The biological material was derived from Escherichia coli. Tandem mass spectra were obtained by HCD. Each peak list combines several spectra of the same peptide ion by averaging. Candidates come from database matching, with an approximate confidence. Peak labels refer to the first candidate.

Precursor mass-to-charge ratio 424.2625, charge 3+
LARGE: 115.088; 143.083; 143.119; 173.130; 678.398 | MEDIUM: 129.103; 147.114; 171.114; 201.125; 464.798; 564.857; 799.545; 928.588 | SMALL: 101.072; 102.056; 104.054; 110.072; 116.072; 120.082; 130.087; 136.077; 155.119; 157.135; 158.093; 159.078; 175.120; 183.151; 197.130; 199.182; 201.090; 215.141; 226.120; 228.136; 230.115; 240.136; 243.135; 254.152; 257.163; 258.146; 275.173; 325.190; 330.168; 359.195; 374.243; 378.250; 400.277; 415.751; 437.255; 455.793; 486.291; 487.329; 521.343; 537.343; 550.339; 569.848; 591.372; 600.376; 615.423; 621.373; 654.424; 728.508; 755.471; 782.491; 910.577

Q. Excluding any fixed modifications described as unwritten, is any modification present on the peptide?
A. No, none.

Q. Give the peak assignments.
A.
Q immonium: 101.072
E immonium: 102.056
a2: 115.088
y1-H2O: 129.103
y1-NH3: 130.087
b2: 143.083
y1: 147.114
internal-AS: 159.078
internal-SI-CO: 173.130
internal-EA: 201.090
internal-SI: 201.125
internal-IE-CO: 215.141
internal-VQ: 228.136
b3: 230.115
internal-IE: 243.135
y2-H2O: 257.163
y2-NH3: 258.146
y2: 275.173
b4-H2O: 325.190
internal-SIE: 330.168
y3: 374.243
y7++: 400.277
y8-H2O++: 455.793
y8++: 464.798
y4: 487.329
y9++: 521.343
y10++: 564.857
y11-H2O++: 591.372
y11++: 600.376
y5: 615.423
y6: 728.508
y7: 799.545
y8-H2O: 910.577
y8: 928.588

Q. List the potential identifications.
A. AASIEALKIVQK
Certainty: near certain, 99%